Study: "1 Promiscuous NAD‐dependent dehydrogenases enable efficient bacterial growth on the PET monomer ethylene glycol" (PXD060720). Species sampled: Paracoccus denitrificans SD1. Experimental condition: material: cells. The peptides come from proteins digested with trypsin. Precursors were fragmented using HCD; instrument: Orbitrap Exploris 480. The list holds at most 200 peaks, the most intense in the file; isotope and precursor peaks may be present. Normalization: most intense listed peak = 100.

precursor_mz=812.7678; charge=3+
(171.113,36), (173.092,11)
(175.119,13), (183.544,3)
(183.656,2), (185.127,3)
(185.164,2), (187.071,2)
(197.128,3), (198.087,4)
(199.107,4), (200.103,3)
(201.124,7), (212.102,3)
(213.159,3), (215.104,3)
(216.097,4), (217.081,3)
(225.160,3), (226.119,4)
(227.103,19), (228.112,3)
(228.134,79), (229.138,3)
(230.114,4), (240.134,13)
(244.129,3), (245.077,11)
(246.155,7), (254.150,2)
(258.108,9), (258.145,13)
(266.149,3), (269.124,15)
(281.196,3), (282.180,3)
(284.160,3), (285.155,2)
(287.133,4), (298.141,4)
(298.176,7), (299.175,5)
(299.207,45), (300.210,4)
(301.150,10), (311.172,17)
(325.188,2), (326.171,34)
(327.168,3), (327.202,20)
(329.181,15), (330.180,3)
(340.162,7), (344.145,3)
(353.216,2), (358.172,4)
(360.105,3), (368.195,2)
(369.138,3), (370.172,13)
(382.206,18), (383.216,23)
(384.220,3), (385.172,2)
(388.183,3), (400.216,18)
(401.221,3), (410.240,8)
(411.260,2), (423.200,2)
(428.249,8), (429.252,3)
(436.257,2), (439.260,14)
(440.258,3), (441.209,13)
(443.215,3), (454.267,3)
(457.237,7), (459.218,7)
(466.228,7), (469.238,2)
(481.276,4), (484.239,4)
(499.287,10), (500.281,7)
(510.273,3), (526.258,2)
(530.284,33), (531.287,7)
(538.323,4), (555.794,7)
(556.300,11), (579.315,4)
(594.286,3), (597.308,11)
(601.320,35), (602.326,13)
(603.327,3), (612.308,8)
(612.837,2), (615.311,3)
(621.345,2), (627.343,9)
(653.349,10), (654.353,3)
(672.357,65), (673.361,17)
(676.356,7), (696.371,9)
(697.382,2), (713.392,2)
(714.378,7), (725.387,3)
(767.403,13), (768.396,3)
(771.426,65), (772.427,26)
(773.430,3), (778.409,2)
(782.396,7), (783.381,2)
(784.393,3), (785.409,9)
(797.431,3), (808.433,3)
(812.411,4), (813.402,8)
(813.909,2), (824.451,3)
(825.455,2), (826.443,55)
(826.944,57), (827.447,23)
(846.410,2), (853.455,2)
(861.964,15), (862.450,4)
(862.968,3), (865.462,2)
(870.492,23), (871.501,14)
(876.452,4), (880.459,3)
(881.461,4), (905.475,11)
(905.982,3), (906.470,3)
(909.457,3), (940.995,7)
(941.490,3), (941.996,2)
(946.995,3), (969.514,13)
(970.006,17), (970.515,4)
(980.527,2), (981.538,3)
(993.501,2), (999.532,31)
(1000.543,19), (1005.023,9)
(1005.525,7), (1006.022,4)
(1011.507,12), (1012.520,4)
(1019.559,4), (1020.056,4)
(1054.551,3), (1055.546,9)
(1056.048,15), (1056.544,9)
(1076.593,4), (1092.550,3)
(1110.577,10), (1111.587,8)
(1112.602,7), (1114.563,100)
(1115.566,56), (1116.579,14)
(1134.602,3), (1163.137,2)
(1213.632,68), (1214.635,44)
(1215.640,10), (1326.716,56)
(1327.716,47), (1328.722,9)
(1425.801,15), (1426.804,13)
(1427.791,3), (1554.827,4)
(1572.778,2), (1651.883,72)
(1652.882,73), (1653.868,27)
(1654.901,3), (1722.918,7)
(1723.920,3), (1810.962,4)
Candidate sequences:
1) AVGVTAGASAPEVLVDEVVAAFHAR	99%
Modifications: none
Theoretical neutral mass: 2435.2809 Da
Precursor mass error: +0.3 ppm
Explained intensity: 76%
Bond coverage: 23 of 24
What each peak is:
mz,ion
171.113,b2
173.092,int(TA)
175.119,y1
185.164,int(VL-CO)
198.087,int(GAS-H2O)
199.107,int(PE-CO)
200.103,int(AGA)
201.124,int(VT)
212.102,int(TAG-H2O)
213.159,int(VL)
215.104,int(VD)
216.097,int(GAS)
217.081,int(DE-CO)
227.103,int(PE)
228.134,b3
229.138,b3 iso1
230.114,int(TAG)
240.134,int(GVT-H2O)
245.077,int(DE)
246.155,y2
258.145,int(GVT)
287.133,int(AGAS)
298.141,int(APE)
299.207,a4
300.210,a4 iso1
301.150,int(TAGA)
326.171,int(PEV)
327.168,int(ASAP)
327.202,b4
329.181,int(GVTA)
344.145,int(VDE)
383.216,y3
384.220,y3 iso1
385.172,int(SAPE)
410.240,b5-H2O
428.249,b5
429.252,b5 iso1
443.215,int(VDEV)
481.276,b6-H2O
499.287,b6
530.284,y4
531.287,y4 iso1
538.323,int(PEVLV)
601.320,y5
602.326,y5 iso1
603.327,y5 iso2
627.343,b8
653.349,int(PEVLVD)
654.353,int(PEVLVD) iso1
672.357,y6
673.361,y6 iso1
696.371,b9-H2O
713.392,y13^2
714.378,b9
767.403,b10-H2O
771.426,y7
772.427,y7 iso1
773.430,y7 iso2
785.409,b10
826.443,y15^2
826.944,y15^2 iso1
827.447,y15^2 iso2
861.964,y16^2
870.492,y8
871.501,y8 iso1
905.475,y17^2
905.982,y17^2 iso1
940.995,y18^2
941.490,y18^2 iso1
941.996,y18^2 iso2
969.514,y19^2
993.501,b12-H2O
999.532,y9
1000.543,y9 iso1
1005.023,y20^2
1005.525,y20^2 iso1
1006.022,y20^2 iso2
1011.507,b12
1055.546,y21^2
1056.048,y21^2 iso1
1056.544,y21^2 iso2
1110.577,b13
1111.587,b13 iso1
1114.563,y10
1115.566,y10 iso1
1116.579,y10 iso2
1213.632,y11
1214.635,y11 iso1
1215.640,y11 iso2
1326.716,y12
1327.716,y12 iso1
1328.722,y12 iso2
1554.827,y14
1651.883,y15
1652.882,y15 iso1
1722.918,y16
1723.920,y16 iso1